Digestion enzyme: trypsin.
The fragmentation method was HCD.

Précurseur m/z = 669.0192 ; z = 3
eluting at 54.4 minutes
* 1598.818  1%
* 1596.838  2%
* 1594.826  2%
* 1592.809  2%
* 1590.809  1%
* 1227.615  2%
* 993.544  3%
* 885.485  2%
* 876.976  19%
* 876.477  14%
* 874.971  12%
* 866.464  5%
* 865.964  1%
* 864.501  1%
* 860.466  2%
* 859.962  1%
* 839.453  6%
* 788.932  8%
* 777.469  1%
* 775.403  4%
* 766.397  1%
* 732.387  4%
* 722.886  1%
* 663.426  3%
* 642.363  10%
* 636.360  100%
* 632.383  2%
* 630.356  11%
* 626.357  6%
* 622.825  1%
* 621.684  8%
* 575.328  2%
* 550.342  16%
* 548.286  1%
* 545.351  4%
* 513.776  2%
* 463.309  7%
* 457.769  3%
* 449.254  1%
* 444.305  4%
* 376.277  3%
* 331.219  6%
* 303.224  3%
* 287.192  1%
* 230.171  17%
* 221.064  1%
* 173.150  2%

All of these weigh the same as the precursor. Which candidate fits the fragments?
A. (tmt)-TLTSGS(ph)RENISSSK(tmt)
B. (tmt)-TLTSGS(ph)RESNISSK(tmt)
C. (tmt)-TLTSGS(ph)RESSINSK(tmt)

Option B, (tmt)-TLTSGS(ph)RESNISSK(tmt).

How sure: strong, 95%
Other contenders: (tmt)-TLTS(ph)GSRESNISSK(tmt) [very weak, 5%]
Interpreted peaks for the leading candidate: cleaved tag = 230.171, a1 = 303.224, b1 = 331.219, y1 = 376.277, b2 = 444.305, b7-H3PO4²⁺ = 457.769, y2 = 463.309, b3 = 545.351, y3 = 550.342, y8²⁺ = 575.328, b10-H3PO4²⁺ = 622.825, b4 = 632.383, precursor-H3PO4³⁺ = 636.360, y4 = 663.426, b12-H3PO4²⁺ = 722.886, y12-H3PO4²⁺ = 732.387, b13-H3PO4²⁺ = 766.397, y5 = 777.469, y13-H3PO4²⁺ = 788.932, y6 = 864.501, y7 = 993.544